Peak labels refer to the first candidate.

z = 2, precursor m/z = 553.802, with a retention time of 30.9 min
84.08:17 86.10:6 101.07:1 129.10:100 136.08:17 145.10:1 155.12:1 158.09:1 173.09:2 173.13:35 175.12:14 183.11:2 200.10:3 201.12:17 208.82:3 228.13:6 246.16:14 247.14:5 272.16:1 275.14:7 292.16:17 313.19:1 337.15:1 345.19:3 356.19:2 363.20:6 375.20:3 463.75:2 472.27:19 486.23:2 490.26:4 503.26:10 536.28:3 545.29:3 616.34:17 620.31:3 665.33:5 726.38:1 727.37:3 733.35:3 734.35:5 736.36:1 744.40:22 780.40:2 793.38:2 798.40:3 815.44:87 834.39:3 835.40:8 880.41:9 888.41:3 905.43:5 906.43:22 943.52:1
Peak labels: 175.12 -> y1 | 246.16 -> y2 | 375.20 -> y3 | 503.26 -> y4 | 616.34 -> y5 | 744.40 -> y6 | 815.44 -> y7 | 943.52 -> y8 | 472.27 -> y8²⁺ | 292.16 -> b2 | 363.20 -> b3 | 158.09 -> y1-NH3 | 486.23 -> y4-NH3 | 727.37 -> y6-NH3 | 798.40 -> y7-NH3 | 463.75 -> y8-NH3²⁺ | 275.14 -> b2-NH3 | 345.19 -> b3-H2O | 545.29 -> prec-NH3²⁺ | 200.10 -> internal AQ | 313.19 -> internal AQL | 84.08 -> K-NH3 immonium | 86.10 -> L/I immonium | 101.07 -> Q immonium | 136.08 -> Y immonium
Possible sequences:
- YKAQLQEAR (high, 99%)
Modified residues: none; Molecular formula: C48H79N15O15; Calculated mass: 1105.5880 Da; Bonds covered: 8 of 8; Organism: Amycolatopsis mediterranei; Precursor neutral mass: 1105.589 Da; Residues whose order the peaks leave open: none
Likely interfering peptide: SIATNETVDR [z=2] - 201.12 -> b2 | 490.26 -> y4 | 733.35 -> y6 | 834.39 -> y7 | 905.43 -> y8

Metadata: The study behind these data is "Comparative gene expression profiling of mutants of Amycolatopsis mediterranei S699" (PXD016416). Organism of origin: Amycolatopsis mediterranei S699. Cells lysed in SDS/DTT buffer with heat-freeze cycles and bead beating, acetone/TCA precipitation, trypsin digestion (in-solution or in-gel), nanoLC C18 reversed-phase with data-dependent MS/MS on an Orbitrap. Recorded for this sample: material: cells. Protein cleavage by trypsin. Spectrometer: Q Exactive.